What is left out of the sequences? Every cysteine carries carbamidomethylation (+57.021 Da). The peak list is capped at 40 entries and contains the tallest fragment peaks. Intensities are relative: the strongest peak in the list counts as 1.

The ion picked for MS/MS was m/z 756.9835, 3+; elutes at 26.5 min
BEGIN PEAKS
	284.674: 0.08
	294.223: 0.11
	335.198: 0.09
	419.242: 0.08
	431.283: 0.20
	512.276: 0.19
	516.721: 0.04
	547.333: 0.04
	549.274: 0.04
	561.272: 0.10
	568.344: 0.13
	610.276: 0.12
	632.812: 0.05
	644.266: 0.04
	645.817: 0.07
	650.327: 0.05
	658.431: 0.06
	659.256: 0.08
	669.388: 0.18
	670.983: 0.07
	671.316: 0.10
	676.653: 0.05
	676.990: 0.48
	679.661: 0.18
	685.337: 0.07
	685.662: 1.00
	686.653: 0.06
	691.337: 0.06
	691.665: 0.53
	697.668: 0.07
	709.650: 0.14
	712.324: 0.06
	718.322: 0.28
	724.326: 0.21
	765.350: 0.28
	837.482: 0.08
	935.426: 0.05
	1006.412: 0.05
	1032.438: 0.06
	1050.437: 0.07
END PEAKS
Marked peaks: 284.674 is y4++, 294.223 is y2, 335.198 is y5++, 419.242 is y7-H3PO4++, 431.283 is y3, 512.276 is y9-H3PO4++, 549.274 is b4, 561.272 is y9++, 568.344 is y4, 650.327 is b5, 669.388 is y5, 724.326 is parent-H3PO4+++, 765.350 is b6, 837.482 is y7-H3PO4, 935.426 is b8-H3PO4, 1050.437 is b9-H3PO4
Peptide: R[+6.0201]EEQTDTS[+79.9663]DGES[+79.9663]VTHHIR[+6.0201]
Certainty: 0.60
Lower-ranked matches: R[+6.0201]EEQTDT[+79.9663]SDGES[+79.9663]VTHHIR[+6.0201] (0.40)
The fragments leave the site open.
Source protein: Guanine nucleotide-binding protein-like 1 (GNL1, P36915)
Observed mass: 2267.929 Da

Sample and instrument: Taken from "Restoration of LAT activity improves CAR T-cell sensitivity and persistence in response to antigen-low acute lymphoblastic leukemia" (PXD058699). The sample derives from Homo sapiens. Recorded for this sample: strain: Jurkat (CD22BBz CAR clone) co-incubated with NALM6; material: cells; time: 15 min co-incubation; extract: phosphopeptides (TiO2 and Fe-NTA enrichment); fraction: high pH fraction 6. Peptides were generated by digestion with trypsin. Peptides were fragmented with HCD and the spectra were recorded on Q Exactive HF-X.